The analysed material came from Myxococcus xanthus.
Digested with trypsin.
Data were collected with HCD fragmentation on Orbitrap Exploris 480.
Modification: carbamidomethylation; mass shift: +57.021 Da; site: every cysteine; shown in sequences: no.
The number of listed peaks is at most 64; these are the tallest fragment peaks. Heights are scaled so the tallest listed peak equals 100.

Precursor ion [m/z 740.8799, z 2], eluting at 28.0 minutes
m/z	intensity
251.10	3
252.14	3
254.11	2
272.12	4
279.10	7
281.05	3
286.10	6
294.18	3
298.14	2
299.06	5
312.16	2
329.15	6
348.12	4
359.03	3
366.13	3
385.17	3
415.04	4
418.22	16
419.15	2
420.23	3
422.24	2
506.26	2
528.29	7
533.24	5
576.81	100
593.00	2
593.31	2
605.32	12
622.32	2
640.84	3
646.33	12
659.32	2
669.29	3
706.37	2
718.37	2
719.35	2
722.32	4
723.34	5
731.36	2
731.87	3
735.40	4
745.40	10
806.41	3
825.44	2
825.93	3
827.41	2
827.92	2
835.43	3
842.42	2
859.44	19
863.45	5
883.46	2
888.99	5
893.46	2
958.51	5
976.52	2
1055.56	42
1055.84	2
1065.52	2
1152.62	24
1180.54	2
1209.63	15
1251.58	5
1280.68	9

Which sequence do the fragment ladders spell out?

Since the precursor at m/z 740.8799 has charge 2+, its neutral mass is 1479.745 Da.

Starting from water plus a proton (19.018), the y series reads from the C-terminus:
y ion 418.22: +399.20 = a stretch of undetermined residues
y ion 533.24: +115.02 = D
y ion 646.33: +113.09 = L/I
y ion 745.40: +99.07 = V
y ion 859.44: +114.04 = N
y ion 958.51: +99.07 = V
y ion 1055.56: +97.05 = P
y ion 1152.62: +97.06 = P
y ion 1209.63: +57.01 = G
y ion 1280.68: +71.05 = A
From the last y ion to the intact peptide (MH+): 200.07 = a gap, perhaps A + E

b ladder, read from the N-terminal end, beginning with a proton (1.007):
b ion 272.12: +271.11 = a gap, perhaps D + R
b ion 329.15: +57.03 = G
b ion 622.32: +293.17 = a gap, perhaps H + R
b ion 835.43: +213.11 = a gap, perhaps G + R, or N + V

So far the sequence reads <200.07>AGPPVNVLD<399.20>, with masses in place of the unread parts. Read L as L or I.

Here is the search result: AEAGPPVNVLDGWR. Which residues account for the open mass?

AE weighs 200.080, for the gap of 200.07.
GWR weighs 399.202, for the gap of 399.20.
Peptide mass: 1479.747 Da (calculated).

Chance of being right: 99%
Assignments: 252.14: int(GPP) | 254.11: b3-H2O+ | 272.12: b3+ | 294.18: int(PPV) | 329.15: b4+ | 418.22: y3+ | 528.29: y9++ | 533.24: y4+ | 576.81: y10++ | 605.32: y11++ | 622.32: b7+ | 640.84: y12++ | 646.33: y5+ | 731.87: p-H2O++ | 745.40: y6+ | 835.43: b9+ | 842.42: y7-NH3+ | 859.44: y7+ | 958.51: y8+ | 1055.56: y9+ | 1152.62: y10+ | 1209.63: y11+ | 1280.68: y12+